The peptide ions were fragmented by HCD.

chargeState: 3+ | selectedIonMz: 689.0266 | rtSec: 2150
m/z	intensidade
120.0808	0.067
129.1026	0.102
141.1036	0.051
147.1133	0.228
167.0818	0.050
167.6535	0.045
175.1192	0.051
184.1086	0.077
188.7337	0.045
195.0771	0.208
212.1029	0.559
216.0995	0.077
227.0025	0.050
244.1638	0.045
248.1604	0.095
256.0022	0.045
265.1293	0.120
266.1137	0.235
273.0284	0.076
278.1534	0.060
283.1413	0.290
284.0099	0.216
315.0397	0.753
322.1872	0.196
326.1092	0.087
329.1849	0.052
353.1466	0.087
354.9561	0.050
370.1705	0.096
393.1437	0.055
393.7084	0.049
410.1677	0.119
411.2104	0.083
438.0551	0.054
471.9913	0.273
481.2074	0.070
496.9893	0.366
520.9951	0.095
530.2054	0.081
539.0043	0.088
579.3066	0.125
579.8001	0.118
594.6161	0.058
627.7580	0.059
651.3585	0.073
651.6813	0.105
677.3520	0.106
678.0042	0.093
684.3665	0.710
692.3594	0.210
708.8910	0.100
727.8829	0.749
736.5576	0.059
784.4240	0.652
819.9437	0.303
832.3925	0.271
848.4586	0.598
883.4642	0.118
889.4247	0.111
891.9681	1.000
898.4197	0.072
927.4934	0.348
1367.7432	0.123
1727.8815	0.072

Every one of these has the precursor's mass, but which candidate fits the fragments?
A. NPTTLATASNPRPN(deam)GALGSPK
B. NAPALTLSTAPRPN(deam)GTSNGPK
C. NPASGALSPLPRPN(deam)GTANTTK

C; NPASGALSPLPRPN(deam)GTANTTK.

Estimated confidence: 99%
Identified fragments:
y18++	891.97
y14++	727.88
y13++	684.37
y15++	784.42
y17++	848.46
b2	212.10
y19++	927.49
y16++	819.94
b3	283.14
b3-NH3	266.11
y1	147.11
y7	692.36
b2-NH3	195.08
y11++	579.31
y13	1367.74
b3-H2O	265.13
b5-NH3	410.17
y18-NH3++	883.46
y1-H2O	129.10
b4	370.17
y2	248.16
b4-NH3	353.15
internal-NT	216.10
a2	184.11
b6-NH3	481.21